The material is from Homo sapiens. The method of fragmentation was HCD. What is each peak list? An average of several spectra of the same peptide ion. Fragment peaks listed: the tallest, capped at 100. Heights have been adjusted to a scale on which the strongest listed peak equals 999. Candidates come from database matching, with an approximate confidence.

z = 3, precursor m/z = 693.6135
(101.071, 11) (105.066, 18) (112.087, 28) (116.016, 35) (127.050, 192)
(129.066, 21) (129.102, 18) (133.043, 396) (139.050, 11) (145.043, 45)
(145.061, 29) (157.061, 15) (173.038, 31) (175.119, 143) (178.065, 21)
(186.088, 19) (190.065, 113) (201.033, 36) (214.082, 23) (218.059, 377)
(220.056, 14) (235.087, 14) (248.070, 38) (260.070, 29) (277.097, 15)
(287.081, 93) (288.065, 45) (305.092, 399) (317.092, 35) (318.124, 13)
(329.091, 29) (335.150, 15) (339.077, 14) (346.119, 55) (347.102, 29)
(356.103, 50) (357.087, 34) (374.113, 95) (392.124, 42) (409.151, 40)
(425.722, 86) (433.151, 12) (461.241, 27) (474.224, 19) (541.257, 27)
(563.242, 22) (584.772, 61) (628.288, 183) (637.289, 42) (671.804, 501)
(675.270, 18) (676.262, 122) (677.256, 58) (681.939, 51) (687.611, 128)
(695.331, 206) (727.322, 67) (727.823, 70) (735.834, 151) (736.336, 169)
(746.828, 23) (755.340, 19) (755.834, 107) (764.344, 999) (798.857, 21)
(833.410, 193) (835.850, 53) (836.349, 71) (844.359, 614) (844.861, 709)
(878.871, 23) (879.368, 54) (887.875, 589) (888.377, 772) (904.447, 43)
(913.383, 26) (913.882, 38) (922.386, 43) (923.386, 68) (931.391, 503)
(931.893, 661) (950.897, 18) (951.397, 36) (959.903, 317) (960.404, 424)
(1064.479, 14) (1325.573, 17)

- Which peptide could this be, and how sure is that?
  C[Carbamidomethyl]GSSC[Carbamidomethyl]GQSSSC[Carbamidomethyl]APVYC[Carbamidomethyl]RR [very high, 99%]

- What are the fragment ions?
  101.071 [immonium Q], 112.087 [immonium R-NH3], 127.050 [internal GS-H2O], 133.043 [a1], 145.061 [internal GS], 175.119 [y1], 186.088 [internal GQ], 190.065 [a2], 218.059 [b2], 248.070 [internal SC[Carbamidomethyl]], 277.097 [a3], 287.081 [b3-H2O], 305.092 [b3], 346.119 [internal C[Carbamidomethyl]GQ], 374.113 [b4-H2O], 392.124 [b4], 425.722 [y6 2+], 433.151 [internal SC[Carbamidomethyl]GQ], 461.241 [y7 2+], 474.224 [y3-NH3], 541.257 [y8 2+], 584.772 [y9 2+], 628.288 [y10 2+], 637.289 [y4-NH3], 671.804 [y11 2+], 687.611 [precursor-H2O 3+], 727.322 [y12-NH3 2+], 727.823 [y12-NH3 2+ isotope], 735.834 [y12 2+], 736.336 [y12 2+ isotope], 755.340 [y13-H2O 2+], 755.834 [y13-NH3 2+], 764.344 [y13 2+], 833.410 [y6-NH3], 835.850 [y14-NH3 2+], 836.349 [y14-NH3 2+ isotope], 844.359 [y14 2+], 844.861 [y14 2+ isotope], 878.871 [y15-H2O 2+], 879.368 [y15-NH3 2+], 887.875 [y15 2+], 888.377 [y15 2+ isotope], 904.447 [y7-NH3], 922.386 [y16-H2O 2+], 931.391 [y16 2+], 931.893 [y16 2+ isotope], 950.897 [y17-H2O 2+], 951.397 [y17-NH3 2+], 959.903 [y17 2+], 960.404 [y17 2+ isotope], 1064.479 [y8-NH3], 1325.573 [y11-NH3]